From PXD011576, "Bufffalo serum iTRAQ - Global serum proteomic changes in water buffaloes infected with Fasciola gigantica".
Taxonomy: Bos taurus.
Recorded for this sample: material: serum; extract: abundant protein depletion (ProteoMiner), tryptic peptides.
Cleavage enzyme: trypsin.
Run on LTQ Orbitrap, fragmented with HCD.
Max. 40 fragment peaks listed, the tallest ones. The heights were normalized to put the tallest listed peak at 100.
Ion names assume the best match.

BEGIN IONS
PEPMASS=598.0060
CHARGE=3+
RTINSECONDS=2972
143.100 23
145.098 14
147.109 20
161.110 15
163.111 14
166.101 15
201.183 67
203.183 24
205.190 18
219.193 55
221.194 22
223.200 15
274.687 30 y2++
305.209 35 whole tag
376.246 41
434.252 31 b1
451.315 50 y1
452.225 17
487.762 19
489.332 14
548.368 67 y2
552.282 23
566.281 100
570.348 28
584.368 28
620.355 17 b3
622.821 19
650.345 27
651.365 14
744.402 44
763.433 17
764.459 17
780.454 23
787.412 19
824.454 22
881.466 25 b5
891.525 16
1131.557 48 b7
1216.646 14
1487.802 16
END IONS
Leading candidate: [iTRAQ8plex]-EVSFNVEIPK[iTRAQ8plex] with a sodium ion in place of a proton (+21.982 Da) (unlocalised)
Confidence in the match: fairly confident
Alternative assignments: none close
Neutral mass: 1790.996 Da